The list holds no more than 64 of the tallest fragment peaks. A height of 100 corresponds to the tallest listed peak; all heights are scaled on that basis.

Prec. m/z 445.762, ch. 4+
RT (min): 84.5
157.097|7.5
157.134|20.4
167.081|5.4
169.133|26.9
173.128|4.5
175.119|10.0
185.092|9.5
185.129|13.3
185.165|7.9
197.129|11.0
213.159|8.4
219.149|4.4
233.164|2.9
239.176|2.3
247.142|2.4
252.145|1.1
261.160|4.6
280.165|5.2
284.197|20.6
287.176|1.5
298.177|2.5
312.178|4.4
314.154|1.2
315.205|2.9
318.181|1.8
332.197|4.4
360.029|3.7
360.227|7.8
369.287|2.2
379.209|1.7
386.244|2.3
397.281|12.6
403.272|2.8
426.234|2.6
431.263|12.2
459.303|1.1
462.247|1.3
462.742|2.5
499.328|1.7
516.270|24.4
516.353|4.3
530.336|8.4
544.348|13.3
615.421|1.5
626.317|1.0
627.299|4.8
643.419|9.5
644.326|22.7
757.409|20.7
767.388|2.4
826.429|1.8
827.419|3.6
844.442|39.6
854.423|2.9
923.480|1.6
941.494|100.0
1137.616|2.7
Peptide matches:
1. AIVIFVPVPSLQGFHR, 0.99
Modifications: none
Calculated mass: 1779.0196 Da
Matched intensity: 89%
Taxon: Sordaria macrospora
Interpreted peaks: 157.097 int(PS-CO); 157.134 a2; 167.081 int(PS-H2O); 169.133 int(VP-CO); 175.119 y1; 185.092 int(PS); 185.129 b2; 185.165 int(IV-CO); 197.129 int(VP); 213.159 int(IV); 219.149 int(FV-CO); 233.164 int(IF-CO); 247.142 int(FV); 261.160 int(IF); 280.165 int(PSL-H2O); 284.197 b3; 298.177 int(PSL); 312.178 y2; 314.154 y5-NH3++; 360.227 int(VIF); 369.287 a4; 379.209 y6++; 397.281 b4; 426.234 int(PSLQ); 462.247 y8-H2O++; 462.742 y8-NH3++; 516.270 y4; 516.353 a5; 544.348 b5; 615.421 a6; 627.299 y5-NH3; 643.419 b6; 644.326 y5; 757.409 y6; 826.429 y7-H2O; 827.419 y7-NH3; 844.442 y7; 923.480 y8-H2O; 941.494 y8; 1137.616 y10

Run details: The biological material was derived from Sordaria macrospora. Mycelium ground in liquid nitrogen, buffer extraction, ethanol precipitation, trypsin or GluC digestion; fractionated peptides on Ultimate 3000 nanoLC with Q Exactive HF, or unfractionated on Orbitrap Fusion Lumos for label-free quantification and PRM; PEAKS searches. Conditions of this sample: strain: R19027 (wild type); genotype: wild type; genome: PRJNA391581; material: mycelium; time: 7 days; medium: BMM liquid medium; method: trypsin digestion, pH 8. Protease for the digest: trypsin.